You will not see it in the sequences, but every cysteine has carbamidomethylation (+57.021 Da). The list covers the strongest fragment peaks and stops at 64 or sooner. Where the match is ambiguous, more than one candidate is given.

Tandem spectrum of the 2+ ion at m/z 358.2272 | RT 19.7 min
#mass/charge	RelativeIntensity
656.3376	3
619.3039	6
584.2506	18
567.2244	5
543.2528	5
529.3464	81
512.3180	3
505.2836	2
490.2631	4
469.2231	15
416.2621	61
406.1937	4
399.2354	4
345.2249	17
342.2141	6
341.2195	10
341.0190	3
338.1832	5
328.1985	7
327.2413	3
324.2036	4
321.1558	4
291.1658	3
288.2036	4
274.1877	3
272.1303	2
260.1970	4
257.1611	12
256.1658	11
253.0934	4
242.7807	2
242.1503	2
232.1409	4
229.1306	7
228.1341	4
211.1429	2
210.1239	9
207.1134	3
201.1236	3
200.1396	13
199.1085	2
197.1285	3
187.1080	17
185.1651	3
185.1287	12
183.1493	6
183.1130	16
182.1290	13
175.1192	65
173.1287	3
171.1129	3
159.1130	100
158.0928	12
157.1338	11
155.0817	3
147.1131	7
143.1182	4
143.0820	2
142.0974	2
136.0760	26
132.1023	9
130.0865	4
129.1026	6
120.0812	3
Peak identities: internal AA = 143.0820; internal AV-CO = 143.1182; internal IA-CO = 157.1338; y1-NH3 = 158.0928; a2 = 159.1130; internal AV = 171.1129; y1 = 175.1192; internal IA = 185.1287; b2 = 187.1080; internal AAV = 242.1503; internal IAA = 256.1658; y2-NH3 = 257.1611; y2 = 274.1877; y3-NH3 = 328.1985; y3 = 345.2249; y4-NH3 = 399.2354; y4 = 416.2621; y5-NH3 = 512.3180; y5 = 529.3464
Best candidate: SVIAAVR - almost certain, 99%
Modified residues: none
Error: +1.4 ppm

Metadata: The sample comes from Moorella thermoacetica ATCC 39073. Conditions of this sample: strain: ATCC 39073. Digestion protease: trypsin. Fragmentation by HCD; spectra measured on Orbitrap Fusion Lumos.